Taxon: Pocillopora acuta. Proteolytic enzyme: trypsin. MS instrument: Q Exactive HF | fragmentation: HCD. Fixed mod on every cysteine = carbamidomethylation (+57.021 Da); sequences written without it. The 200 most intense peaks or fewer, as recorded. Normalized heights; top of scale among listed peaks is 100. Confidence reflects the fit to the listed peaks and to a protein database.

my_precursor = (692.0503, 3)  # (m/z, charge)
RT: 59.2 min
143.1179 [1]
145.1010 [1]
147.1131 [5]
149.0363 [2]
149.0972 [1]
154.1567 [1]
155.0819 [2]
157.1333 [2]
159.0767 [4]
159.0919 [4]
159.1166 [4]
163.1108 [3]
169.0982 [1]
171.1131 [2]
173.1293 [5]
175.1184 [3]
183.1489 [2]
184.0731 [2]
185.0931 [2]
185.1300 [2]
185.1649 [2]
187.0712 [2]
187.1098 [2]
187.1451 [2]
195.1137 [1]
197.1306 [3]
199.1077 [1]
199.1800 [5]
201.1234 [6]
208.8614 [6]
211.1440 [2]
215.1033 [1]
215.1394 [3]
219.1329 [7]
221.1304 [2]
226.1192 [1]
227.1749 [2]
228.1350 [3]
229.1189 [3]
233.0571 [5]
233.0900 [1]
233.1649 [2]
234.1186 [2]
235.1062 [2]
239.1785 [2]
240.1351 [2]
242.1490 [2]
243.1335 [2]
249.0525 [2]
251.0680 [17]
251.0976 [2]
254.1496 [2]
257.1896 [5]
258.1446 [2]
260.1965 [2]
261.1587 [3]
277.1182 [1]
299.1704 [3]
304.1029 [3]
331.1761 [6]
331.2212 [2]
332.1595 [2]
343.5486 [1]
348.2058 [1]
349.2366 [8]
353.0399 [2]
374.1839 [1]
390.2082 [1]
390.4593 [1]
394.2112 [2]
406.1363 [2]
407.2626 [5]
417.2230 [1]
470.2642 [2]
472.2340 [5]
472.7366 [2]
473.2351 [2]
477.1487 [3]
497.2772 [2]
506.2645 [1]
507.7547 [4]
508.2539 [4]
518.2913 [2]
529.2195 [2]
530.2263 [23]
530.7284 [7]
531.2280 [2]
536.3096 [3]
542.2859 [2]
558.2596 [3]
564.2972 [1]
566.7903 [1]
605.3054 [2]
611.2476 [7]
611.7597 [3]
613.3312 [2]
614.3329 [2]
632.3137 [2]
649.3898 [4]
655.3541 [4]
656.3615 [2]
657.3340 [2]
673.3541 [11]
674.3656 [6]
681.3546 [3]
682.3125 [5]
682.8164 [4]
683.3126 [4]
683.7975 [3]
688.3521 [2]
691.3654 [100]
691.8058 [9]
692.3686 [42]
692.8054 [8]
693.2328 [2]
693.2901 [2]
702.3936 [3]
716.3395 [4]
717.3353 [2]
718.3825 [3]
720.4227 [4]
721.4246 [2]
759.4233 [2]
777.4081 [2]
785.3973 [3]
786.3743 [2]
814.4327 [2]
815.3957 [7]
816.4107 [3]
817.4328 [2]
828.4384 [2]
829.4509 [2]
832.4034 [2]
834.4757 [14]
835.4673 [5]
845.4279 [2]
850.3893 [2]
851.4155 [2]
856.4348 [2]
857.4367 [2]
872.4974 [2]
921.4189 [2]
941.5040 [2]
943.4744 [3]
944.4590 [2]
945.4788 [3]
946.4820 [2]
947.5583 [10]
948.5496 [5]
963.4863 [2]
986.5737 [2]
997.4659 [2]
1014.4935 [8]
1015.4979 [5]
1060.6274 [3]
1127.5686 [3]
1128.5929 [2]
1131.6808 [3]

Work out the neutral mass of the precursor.
By the relation M = (m/z − 1.00728) × 3, M is 2073.129 Da.

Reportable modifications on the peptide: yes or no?
Negative.

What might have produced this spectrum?
SAGWKGEVQALLNAIEFLK (confidence 0.99)

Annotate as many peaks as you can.
147.1131 is y1 | 159.0767 is b2 | 159.0919 is immonium W | 260.1965 is y2 | 299.1704 is internal VQA | 407.2626 is y3 | 472.2340 is b9++ | 472.7366 is b9++ isotope | 473.2351 is b9++ 2nd isotope | 507.7547 is b10++ | 508.2539 is b10++ isotope | 518.2913 is y4-H2O | 536.3096 is y4 | 564.2972 is b11++ | 649.3898 is y5 | 716.3395 is b7 | 720.4227 is y6 | 721.4246 is y6 isotope | 815.3957 is b8 | 817.4328 is y7-NH3 | 834.4757 is y7 | 943.4744 is b9 | 947.5583 is y8 | 997.4659 is b10-NH3 | 1014.4935 is b10 | 1015.4979 is b10 isotope | 1060.6274 is y9 | 1127.5686 is b11 | 1131.6808 is y10

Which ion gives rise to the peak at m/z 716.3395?
m/z 716.3395, ion b7, the first 7 residues (SAGWKGE), charge 1+.